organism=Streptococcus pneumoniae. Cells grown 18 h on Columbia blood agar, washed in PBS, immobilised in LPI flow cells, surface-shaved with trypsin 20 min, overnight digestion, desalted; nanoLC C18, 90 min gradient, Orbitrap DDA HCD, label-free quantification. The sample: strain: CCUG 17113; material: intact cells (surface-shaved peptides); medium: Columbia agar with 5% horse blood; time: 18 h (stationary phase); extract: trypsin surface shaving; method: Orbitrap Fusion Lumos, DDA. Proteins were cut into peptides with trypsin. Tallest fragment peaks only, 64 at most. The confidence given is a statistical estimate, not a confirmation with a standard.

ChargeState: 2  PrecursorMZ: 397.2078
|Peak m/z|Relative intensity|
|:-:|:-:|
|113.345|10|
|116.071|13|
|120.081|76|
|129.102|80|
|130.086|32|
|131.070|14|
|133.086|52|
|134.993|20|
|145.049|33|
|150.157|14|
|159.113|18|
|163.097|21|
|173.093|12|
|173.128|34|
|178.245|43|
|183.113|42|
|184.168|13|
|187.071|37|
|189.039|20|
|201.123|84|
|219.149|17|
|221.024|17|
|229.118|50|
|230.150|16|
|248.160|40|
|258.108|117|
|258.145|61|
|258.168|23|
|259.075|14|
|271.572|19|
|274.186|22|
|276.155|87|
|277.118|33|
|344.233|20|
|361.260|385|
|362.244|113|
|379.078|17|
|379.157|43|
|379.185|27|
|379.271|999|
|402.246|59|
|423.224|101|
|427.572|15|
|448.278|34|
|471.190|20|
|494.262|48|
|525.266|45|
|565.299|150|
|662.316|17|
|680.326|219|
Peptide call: LDAAFEK
P(correct): 0.95
Elemental formula: C36H56N8O12
Intensity explained: 32%
Cleavages seen: 5 of 6
Precursor neutral mass: 792.401 Da
Order not shown by the fragments: E6-K7
Assignments: y2+ 276.155, y3+ 423.224, y4+ 494.262, y5+ 565.299, y6+ 680.326, b2+ 229.118, y1-H2O+ 129.102, y1-NH3+ 130.086, y2-H2O+ 258.145, y6-H2O+ 662.316, a2+ 201.123, DAA internal 258.108, Imm-F 120.081